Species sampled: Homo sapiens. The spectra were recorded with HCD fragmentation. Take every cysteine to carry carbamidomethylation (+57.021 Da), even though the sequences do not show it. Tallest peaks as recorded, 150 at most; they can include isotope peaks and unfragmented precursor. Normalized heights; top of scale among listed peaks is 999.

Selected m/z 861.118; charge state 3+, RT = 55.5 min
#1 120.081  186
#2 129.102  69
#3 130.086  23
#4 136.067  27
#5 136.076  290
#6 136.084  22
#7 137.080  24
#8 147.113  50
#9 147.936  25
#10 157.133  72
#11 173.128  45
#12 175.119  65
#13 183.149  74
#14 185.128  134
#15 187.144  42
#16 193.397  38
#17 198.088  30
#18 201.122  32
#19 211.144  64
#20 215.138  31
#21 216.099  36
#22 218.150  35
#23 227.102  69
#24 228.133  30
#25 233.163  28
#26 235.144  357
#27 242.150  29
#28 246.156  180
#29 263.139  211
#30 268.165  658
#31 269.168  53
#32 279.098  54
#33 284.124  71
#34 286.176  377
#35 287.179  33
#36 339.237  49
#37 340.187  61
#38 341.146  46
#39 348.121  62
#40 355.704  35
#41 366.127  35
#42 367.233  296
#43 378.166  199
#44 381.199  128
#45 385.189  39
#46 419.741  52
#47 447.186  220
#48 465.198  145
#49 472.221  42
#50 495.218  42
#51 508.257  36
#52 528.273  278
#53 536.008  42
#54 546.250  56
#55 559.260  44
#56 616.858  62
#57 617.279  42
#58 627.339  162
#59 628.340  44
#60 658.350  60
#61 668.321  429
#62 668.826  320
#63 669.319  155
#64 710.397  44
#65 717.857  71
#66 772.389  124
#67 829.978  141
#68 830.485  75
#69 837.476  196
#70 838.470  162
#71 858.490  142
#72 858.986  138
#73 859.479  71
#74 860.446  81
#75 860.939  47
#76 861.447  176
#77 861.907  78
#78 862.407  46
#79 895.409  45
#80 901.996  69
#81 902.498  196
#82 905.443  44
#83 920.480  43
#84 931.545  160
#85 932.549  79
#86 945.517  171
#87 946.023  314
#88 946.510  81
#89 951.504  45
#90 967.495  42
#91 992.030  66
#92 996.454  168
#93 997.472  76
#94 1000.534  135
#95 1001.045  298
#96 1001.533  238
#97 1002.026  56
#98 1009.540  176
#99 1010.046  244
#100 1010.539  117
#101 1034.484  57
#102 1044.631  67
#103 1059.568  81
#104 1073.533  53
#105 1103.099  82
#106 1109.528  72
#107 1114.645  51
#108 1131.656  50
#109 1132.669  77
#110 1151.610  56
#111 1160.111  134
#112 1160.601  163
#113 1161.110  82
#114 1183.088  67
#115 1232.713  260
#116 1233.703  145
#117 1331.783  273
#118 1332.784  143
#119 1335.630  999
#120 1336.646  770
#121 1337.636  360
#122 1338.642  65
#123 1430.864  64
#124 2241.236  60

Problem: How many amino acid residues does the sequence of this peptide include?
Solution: A total of 24 residues.

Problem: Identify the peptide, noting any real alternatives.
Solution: VYDSVQSSGPMVVTSLTEELKKLA 99%

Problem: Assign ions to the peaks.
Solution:
ion	m/z
imm(Y)	136.076
imm(Y)+i	137.080
y2-H2O	185.128
a2	235.144
b2	263.139
internal-YDS-H2O	348.121
internal-YDS	366.127
b3	378.166
internal-GPMV	385.189
b4-H2O	447.186
b4	465.198
b5-H2O	546.250
y11²⁺	616.858
y15²⁺	829.978
y15²⁺+i	830.485
y16²⁺	858.490
y16²⁺+i	858.986
y17²⁺	901.996
y8	931.545
y8+i	932.549
y18²⁺	945.517
y18²⁺+i	946.023
y19-H2O²⁺	1000.534
y19-NH3²⁺	1001.045
y19²⁺	1009.540
y19²⁺+i	1010.046
y19²⁺+2i	1010.539
y9	1044.631
y10-NH3	1114.645
y10	1131.656
y22-NH3²⁺	1151.610
y22²⁺	1160.111
y11	1232.713
y12	1331.783
y12+i	1332.784
y13	1430.864

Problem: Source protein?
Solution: Suppressor of cytokine signaling 6 (SOCS6, O14544), residues 357 to 380.

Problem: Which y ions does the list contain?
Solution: y8, y9, y10, y11, y12, y13, y15, y16, y17, y18, y19 and y22.

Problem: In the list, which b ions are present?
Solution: b2, b3 and b4.